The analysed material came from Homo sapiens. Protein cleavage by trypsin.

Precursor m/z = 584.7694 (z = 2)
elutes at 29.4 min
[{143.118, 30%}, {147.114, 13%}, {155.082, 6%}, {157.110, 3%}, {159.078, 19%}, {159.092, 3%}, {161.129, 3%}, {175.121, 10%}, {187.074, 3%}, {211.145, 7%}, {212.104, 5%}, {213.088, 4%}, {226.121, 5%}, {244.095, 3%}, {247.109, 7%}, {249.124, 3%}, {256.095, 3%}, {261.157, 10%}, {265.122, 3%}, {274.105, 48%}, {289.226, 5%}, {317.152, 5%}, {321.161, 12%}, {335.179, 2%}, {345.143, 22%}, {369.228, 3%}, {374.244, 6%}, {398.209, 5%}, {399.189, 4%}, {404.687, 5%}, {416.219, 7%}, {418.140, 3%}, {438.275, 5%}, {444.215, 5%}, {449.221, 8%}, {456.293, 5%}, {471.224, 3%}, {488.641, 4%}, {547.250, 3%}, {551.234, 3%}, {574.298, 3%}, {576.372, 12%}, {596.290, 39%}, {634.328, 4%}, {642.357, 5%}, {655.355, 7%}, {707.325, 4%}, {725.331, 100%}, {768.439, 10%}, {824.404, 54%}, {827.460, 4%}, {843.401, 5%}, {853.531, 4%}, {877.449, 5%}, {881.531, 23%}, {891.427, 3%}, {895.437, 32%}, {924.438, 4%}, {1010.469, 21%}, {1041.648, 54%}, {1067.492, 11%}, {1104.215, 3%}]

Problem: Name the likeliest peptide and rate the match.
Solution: TGDAVEFQC(+71.04)K (0.90)

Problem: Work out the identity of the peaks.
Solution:
  147.114 y1
  159.078 b2
  187.074 internal DA
  244.095 internal GDA
  256.095 b3-H2O
  274.105 b3
  321.161 y2
  345.143 b4
  416.219 a5
  444.215 b5
  449.221 y3
  596.290 y4
  707.325 y5-H2O
  725.331 y5
  824.404 y6
  895.437 y7
  1010.469 y8
  1067.492 y9

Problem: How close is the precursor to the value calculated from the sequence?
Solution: The expected m/z is 584.7688, making the error +1.0 ppm.